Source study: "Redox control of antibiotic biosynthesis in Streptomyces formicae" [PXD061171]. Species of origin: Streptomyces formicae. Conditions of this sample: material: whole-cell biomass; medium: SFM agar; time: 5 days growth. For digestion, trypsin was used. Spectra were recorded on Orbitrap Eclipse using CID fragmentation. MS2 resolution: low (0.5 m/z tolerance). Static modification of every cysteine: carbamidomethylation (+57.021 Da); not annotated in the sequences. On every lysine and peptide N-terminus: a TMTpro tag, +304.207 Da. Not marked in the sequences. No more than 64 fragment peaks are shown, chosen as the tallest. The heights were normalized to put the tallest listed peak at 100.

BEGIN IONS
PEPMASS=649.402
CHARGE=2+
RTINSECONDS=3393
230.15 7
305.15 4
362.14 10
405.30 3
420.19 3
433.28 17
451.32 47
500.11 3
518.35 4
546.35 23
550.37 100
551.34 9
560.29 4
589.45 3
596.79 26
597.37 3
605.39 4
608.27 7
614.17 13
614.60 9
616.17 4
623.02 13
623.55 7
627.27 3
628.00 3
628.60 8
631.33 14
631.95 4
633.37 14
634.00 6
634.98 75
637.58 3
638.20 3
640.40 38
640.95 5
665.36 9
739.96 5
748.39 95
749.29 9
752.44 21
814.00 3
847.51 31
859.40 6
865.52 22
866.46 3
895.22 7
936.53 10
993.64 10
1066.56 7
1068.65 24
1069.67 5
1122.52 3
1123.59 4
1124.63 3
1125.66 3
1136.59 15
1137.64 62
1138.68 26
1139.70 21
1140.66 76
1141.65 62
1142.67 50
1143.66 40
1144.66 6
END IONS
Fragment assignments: b1 = 362.14, a2 = 405.30, b2 = 433.28, y1 = 451.32, a3 = 518.35, b3 = 546.35, y2 = 550.37, y2 M+1 = 551.34, a4 = 605.39, b4 = 633.37, precursor-18(2+) = 640.40, y3 = 665.36, b5 = 748.39, b5 M+1 = 749.29, y4 = 752.44, b6 = 847.51, y5 = 865.52, y5 M+1 = 866.46, y6 = 936.53
Suggested sequence: GALSDVK
Posterior probability: 99%
Elemental formula: C45[13C]14H102N10[15N]4O17
Explained intensity: 41%
Bonds covered: 6 of 6
Taxon: Streptomyces formicae
Precursor neutral mass: 1296.789 Da
Order taken from the database: none